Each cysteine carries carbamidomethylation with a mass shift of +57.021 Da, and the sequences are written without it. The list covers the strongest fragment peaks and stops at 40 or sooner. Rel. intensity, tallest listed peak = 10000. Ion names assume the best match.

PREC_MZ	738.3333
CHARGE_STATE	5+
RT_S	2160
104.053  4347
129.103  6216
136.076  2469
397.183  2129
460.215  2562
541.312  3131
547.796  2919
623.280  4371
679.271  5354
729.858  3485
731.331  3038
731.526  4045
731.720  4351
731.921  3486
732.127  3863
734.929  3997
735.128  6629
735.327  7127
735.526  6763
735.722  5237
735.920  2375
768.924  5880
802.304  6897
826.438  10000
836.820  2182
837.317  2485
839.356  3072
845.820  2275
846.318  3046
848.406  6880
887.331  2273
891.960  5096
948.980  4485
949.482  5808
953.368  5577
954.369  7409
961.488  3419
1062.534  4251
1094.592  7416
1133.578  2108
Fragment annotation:
541.312	y4
1094.592	y9
547.796	y9²⁺
768.924	y13²⁺
826.438	y14²⁺ +D
891.960	y15²⁺ +M
948.980	y16²⁺ +N
460.215	b4
623.280	b5 +Y
839.356	b7 +SE
679.271	b11²⁺
802.304	b13²⁺ +MD
845.820	b14²⁺ +S
953.368	b16²⁺ +TN
129.103	y1-H2O
836.820	b14-H2O²⁺
887.331	b15-H2O²⁺
734.929	p-NH3⁵⁺
104.053	imm. M
136.076	imm. Y
735.128	p-NH3⁵⁺ 13C
735.327	p-NH3⁵⁺ 13C2
735.526	p-NH3⁵⁺ 13C3
837.317	b14-H2O²⁺ 13C
846.318	b14²⁺ 13C
949.482	y16²⁺ 13C
Best hit: RSESYSEDKCDMDSTNMDSNLKPEEVVHKEK, probability 0.90
Modified residues: only the fixed ones
Chemical formula: C149H239N43O60S3
Monoisotopic mass: 3686.6135 Da
Matched intensity: 69%
Backbone bonds with an ion: 12 of 30
Source protein: Biorientation of chromosomes in cell division protein 1-like 1 (BOD1L1, Q8NFC6)
Organism: Homo sapiens
Precursor neutral mass: 3686.630 Da

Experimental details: Sample: Homo sapiens. Experimental condition: extract: whole proteome; method: triplex SILAC (light/medium/heavy), basic reversed-phase fractionation, Q Exactive; silac mix: light DMSO, medium lenalidomide 1 uM, heavy lenalidomide 10 uM; fraction: 11. Proteins were proteolysed with trypsin. Fragmentation | HCD.